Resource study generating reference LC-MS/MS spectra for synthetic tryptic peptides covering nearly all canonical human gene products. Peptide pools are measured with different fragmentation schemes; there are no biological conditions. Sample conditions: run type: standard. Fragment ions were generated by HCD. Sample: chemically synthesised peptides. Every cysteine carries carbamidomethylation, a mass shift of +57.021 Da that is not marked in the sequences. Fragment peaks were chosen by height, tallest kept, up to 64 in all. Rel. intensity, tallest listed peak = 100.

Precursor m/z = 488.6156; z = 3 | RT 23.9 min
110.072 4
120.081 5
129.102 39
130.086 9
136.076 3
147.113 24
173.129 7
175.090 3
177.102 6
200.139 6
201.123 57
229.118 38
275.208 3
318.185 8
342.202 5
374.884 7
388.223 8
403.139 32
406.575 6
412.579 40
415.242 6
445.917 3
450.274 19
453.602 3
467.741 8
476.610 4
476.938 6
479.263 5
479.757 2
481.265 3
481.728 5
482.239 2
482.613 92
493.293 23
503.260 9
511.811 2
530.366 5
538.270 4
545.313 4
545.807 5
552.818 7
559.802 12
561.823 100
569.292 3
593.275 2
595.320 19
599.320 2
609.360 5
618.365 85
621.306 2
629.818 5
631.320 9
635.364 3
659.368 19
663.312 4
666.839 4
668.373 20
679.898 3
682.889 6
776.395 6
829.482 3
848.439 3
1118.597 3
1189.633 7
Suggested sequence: DLLHRPSDALAKK
Estimated confidence: almost certain
Modifications: none; Bonds covered: 10 of 12; Residues whose order the peaks leave open: P6-D8
Fragment matches: 110.07 [imm. H] | 129.10 [y1-H2O] | 130.09 [y1-NH3] | 147.11 [y1] | 200.14 [internal AK] | 201.12 [a2] | 229.12 [b2] | 275.21 [y2] | 318.19 [b5^2] | 342.20 [b3] | 374.88 [y10^3] | 412.58 [y11^3] | 415.24 [y8^2] | 450.27 [y12^3] | 467.74 [b8^2] | 479.26 [b4] | 482.61 [precursor-H2O^3] | 493.29 [y9^2] | 503.26 [b9^2] | 530.37 [y5] | 552.82 [y10-H2O^2] | 559.80 [b10^2] | 561.82 [y10^2] | 595.32 [b11^2] | 609.36 [y11-H2O^2] | 618.37 [y11^2] | 635.36 [b5] | 659.37 [b12^2] | 829.48 [y8] | 1118.60 [b10] | 1189.63 [b11]